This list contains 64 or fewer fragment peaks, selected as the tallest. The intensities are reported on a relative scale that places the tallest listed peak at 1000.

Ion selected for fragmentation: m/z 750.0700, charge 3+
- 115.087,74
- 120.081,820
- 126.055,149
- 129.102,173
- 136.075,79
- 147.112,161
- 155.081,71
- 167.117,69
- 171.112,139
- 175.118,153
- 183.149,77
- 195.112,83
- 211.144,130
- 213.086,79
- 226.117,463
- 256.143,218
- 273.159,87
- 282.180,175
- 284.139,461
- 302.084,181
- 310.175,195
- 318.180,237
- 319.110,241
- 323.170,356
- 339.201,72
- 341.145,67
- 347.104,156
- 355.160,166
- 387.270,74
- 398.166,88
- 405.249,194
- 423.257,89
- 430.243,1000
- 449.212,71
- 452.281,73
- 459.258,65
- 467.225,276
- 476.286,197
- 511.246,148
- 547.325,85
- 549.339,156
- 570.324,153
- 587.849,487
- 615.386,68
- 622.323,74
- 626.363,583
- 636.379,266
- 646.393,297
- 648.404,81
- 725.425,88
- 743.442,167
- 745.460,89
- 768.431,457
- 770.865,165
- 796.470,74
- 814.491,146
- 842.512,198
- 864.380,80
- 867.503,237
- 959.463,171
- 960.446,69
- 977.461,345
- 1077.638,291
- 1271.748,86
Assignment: SGPPQPDQGLPPPLAAVPVPWK, 99%
Molecular formula: C106H162N26O28
Explained intensity: 48%
Protein: Guanine nucleotide exchange factor for Rab-3A (RAB3IL1, Q8TBN0)
Residues: 3-24
Protein's organism: Homo sapiens
Observed mass: 2247.188 Da
Fragment annotation: {"y1-H2O": 129.102, "y1": 147.112, "internal PLA": 282.180, "internal PPQ": 323.170, "internal AAVP": 339.201, "internal QPD": 341.145, "internal PDQG": 398.166, "internal LPPP": 405.249, "y3": 430.243, "b5-H2O": 449.212, "internal PLAAV": 452.281, "b5": 467.225, "internal PPPLA": 476.286, "internal PDQGL": 511.246, "internal PPPLAA": 547.325, "internal PPLAAV": 549.339, "y11++": 587.849, "y5": 626.363, "y12++": 636.379, "y6": 725.425, "y7": 796.470, "b9": 864.380, "y8": 867.503, "b10-H2O": 959.463, "b10-NH3": 960.446, "b10": 977.461, "y10": 1077.638, "y12": 1271.748}

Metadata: The sample derives from Homo sapiens. These are HCD spectra.